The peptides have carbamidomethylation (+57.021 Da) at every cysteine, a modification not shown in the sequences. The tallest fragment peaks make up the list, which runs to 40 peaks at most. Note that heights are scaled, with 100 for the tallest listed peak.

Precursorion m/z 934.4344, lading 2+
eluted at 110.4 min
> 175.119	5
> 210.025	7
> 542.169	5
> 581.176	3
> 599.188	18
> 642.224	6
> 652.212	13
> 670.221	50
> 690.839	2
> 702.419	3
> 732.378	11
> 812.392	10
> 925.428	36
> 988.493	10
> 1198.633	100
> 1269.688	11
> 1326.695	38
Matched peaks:
* 175.119 = y1
* 702.419 = y6
* 988.493 = y9
* 1198.633 = y11
* 1269.688 = y12
* 1326.695 = y13
* 732.378 = y14 2+
* 812.392 = y15 2+
* 542.169 = b4
* 599.188 = b5
* 670.221 = b6
* 581.176 = b5-H2O
* 652.212 = b6-H2O
* 642.224 = a6
* 925.428 = parent-H2O 2+
Candidate: EDCHGAPLGNDEIALTR
Posterior probability: 99%
Modified residues: only the fixed ones | Formula: C76H122N24O29S | Calculated monoisotopic mass: 1866.8530 Da | Precursor mass error: +0.7 ppm | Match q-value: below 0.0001 | Protein: Transketolase (tktA, Q88D62) | Position in protein: 257-273 | Organism: Pseudomonas putida | Observed mass: 1866.854 Da | Residues whose order the peaks leave open: E1-D2, P7-L8, G9-D11, E12-T16

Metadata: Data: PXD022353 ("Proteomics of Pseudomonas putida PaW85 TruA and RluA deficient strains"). The sample material stems from Pseudomonas putida KT2440. Conditions of this sample: strain: PaW85 (KT2440 isogenic); material: whole cells; genotype: wild type; medium: M9 glucose + casamino acids; time: mid-log phase. Digestion was done with trypsin. Instrument | LTQ Orbitrap XL.